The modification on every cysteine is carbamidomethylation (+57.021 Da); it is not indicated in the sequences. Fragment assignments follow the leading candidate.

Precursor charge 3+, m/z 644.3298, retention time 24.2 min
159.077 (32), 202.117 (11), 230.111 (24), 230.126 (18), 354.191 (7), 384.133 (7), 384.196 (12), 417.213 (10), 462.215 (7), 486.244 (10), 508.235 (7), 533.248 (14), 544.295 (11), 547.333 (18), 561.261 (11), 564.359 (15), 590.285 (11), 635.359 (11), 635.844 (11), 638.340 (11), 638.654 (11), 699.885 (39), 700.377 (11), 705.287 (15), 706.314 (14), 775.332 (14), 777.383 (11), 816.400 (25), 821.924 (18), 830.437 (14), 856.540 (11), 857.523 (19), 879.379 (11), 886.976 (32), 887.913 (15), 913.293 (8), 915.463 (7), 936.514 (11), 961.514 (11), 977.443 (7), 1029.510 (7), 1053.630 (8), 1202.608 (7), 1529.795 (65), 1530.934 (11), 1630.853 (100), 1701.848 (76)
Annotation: b2 = 159.08, a3 = 202.12, b3 = 230.11, b5-H2O = 384.20, b6 = 533.25, y11²⁺ = 635.36, parent-H2O³⁺ = 638.34, parent-NH3³⁺ = 638.65, y12²⁺ = 699.89, y16²⁺ = 886.98, y17²⁺ = 915.46, y13 = 1529.80, y14 = 1630.85, y15 = 1701.85
Interpretation: TGAATMEQLAAQGEQLRR, probability 90%
Modifications: none; Precursor error: -0.8 ppm; Bond coverage: 7 of 17; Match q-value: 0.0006; Protein: t-SNARE coiled-coil homology domain-containing protein (T265_06001, A0A074ZTZ7); Protein's organism: Opisthorchis viverrini; Measured neutral mass: 1929.968 Da

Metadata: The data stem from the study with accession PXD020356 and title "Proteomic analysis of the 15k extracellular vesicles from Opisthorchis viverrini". Taxonomy: Opisthorchis viverrini. Recorded for this sample: material: extracellular vesicles pelleting at 15,000 g (microvesicles); extract: EV cargo (luminal) proteins. Enzyme used for proteolysis: trypsin. MS/MS acquired on TripleTOF 6600.